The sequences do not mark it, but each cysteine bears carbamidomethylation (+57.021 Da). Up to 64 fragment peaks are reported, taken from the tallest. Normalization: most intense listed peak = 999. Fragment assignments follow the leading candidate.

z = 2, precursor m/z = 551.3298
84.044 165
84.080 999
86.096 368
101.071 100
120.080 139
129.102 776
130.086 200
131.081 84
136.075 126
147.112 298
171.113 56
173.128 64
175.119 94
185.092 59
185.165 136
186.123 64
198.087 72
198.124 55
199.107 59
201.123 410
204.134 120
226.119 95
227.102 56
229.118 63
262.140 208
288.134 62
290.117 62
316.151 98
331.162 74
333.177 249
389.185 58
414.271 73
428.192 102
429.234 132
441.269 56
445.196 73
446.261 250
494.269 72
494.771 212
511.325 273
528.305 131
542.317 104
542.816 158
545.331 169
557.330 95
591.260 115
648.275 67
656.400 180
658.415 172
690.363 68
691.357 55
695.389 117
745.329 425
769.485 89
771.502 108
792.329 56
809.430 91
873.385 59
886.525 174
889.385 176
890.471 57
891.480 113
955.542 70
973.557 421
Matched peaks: {"84.080": "Imm-K-NH3", "129.102": "y1-H2O", "973.557": "y9", "86.096": "Imm-L/I", "147.112": "y1", "446.261": "y4", "333.177": "y3", "262.140": "y2", "130.086": "y1-NH3", "656.400": "b6", "886.525": "y8", "658.415": "y6", "545.331": "y5", "542.816": "prec-NH3++", "429.234": "y4-NH3", "528.305": "y5-NH3", "771.502": "y7", "316.151": "y3-NH3", "557.330": "b5", "769.485": "b7", "331.162": "b3", "955.542": "b9", "199.107": "b2-NH3", "441.269": "internal DLLV", "198.124": "b2-H2O"}
Best match: KSDLLVIADK (confidence 0.99)
Modified residues: none
Theoretical neutral mass: 1100.6441 Da
Precursor mass error: +0.8 ppm
Matched intensity: 56%
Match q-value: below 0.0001
Protein: Plastid transcriptionally active 6 (KIW84_052575, A0A9D5AFF5)
Position in protein: 264-273
Organism: Pisum sativum
Neutral mass: 1100.645 Da
Order taken from the database: none

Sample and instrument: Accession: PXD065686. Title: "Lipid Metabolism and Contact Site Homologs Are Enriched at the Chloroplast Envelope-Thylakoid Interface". The specimen is from Lathyrus oleraceus. Experimental condition: material: chloroplast membrane fraction; extract: sucrose gradient membrane fraction, in-gel tryptic digest. Proteins were proteolysed with trypsin. Mass spectrometer used: Orbitrap Eclipse.